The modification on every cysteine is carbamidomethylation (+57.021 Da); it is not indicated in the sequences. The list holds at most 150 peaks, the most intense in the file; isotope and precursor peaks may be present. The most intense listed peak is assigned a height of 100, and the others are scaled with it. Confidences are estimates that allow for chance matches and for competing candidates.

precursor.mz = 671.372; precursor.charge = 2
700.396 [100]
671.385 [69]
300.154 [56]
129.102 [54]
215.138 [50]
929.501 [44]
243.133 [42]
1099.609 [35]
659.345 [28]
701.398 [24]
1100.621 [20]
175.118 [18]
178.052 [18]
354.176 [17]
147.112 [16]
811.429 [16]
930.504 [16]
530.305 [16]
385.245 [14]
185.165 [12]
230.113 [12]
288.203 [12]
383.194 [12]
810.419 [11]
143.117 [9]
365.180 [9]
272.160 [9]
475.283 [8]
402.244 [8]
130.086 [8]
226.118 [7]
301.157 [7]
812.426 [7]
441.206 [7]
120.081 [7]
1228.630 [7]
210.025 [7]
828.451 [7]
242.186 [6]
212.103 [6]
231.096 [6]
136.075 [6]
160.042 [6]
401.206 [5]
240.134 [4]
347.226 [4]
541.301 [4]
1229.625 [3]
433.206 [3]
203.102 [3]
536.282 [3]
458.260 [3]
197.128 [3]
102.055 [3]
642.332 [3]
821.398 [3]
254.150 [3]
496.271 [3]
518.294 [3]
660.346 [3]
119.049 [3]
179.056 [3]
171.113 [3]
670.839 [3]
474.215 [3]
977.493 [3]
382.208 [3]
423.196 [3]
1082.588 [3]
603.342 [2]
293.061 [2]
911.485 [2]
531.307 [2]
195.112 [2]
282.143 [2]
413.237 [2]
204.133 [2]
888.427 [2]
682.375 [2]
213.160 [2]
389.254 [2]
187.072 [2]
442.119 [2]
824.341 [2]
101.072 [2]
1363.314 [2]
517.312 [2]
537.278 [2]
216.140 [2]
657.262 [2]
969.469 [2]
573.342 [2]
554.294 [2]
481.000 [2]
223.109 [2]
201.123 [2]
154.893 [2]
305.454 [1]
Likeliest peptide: IEGLTQPQQSIK, probability 99%
Monoisotopic mass: 1340.7300 Da
Share of listed intensity explained: 65%
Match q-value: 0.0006
Taxon: Dictyostelium discoideum
Precursor neutral mass: 1340.729 Da
Stretches of unproven order: I1-E2, S10-I11
Peak annotations:
* 101.072 = Q immonium
* 102.055 = E immonium
* 129.102 = y1-H2O
* 130.086 = y1-NH3
* 143.117 = internal GL-CO
* 147.112 = y1
* 171.113 = internal GL
* 187.072 = internal EG
* 201.123 = internal SI
* 212.103 = internal TQ-H2O
* 215.138 = a2
* 216.140 = a2+i
* 226.118 = internal QP
* 230.113 = internal TQ
* 242.186 = y2-H2O
* 243.133 = b2
* 272.160 = a3
* 282.143 = b3-H2O
* 300.154 = b3
* 301.157 = b3+i
* 347.226 = y3
* 354.176 = internal QPQ
* 385.245 = a4
* 413.237 = b4
* 441.206 = internal PQQS
* 458.260 = y4-NH3
* 475.283 = y4
* 496.271 = b5-H2O
* 541.301 = y10-H2O^2
* 554.294 = internal PQQSI
* 603.342 = y5
* 700.396 = y6
* 701.398 = y6+i
* 811.429 = y7-NH3
* 812.426 = y7-NH3+i
* 828.451 = y7
* 911.485 = y8-H2O
* 929.501 = y8
* 930.504 = y8+i
* 977.493 = b9-H2O
* 1082.588 = y10-NH3
* 1099.609 = y10
* 1100.621 = y10+i

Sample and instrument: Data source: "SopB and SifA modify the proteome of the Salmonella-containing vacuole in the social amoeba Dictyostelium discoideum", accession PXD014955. The study covers Dictyostelium discoideum and Salmonella enterica subsp. enterica serovar Typhimurium str. 14028S. Recorded for this sample: fraction: gel slice 1. Proteolysis was carried out with trypsin. Run on Q Exactive, fragmented with HCD.